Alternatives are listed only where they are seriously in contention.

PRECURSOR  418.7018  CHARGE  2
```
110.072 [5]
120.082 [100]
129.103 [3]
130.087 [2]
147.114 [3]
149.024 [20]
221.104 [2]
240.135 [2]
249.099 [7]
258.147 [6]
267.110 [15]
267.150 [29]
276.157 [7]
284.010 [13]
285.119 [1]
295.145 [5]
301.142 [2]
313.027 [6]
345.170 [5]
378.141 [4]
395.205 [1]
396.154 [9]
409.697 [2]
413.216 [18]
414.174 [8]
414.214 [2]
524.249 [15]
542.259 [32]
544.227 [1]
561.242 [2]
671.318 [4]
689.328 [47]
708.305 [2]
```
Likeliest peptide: FFEHEK 99%
Modified residues: none
Mass error: +3.1 ppm
Matched intensity: 83%
From protein: Cytosolic 5'-nucleotidase 1A (NT5C1A, Q9BXI3)
Protein positions: 233-238
Taxon: Homo sapiens
Observed mass: 835.389 Da
Assignments: y1 +K at 147.11, y2 +E at 276.16, y3 +H at 413.22, y4 +E at 542.26, y5 +F at 689.33, y5^2 at 345.17, b2 +FF at 295.15, y1-H2O at 129.10, y1-NH3 at 130.09, y2-H2O at 258.15, y3-H2O at 395.21, y4-H2O at 524.25, y5-H2O at 671.32, a2 at 267.15, precursor-H2O^2 at 409.70, internal-EH-H2O at 249.10, internal-EH at 267.11, internal-EHE-H2O at 378.14, internal-EHE at 396.15, imm(H) at 110.07, imm(F) at 120.08

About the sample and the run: Organism: Homo sapiens. Digestion enzyme: trypsin. Fragmentation used: HCD.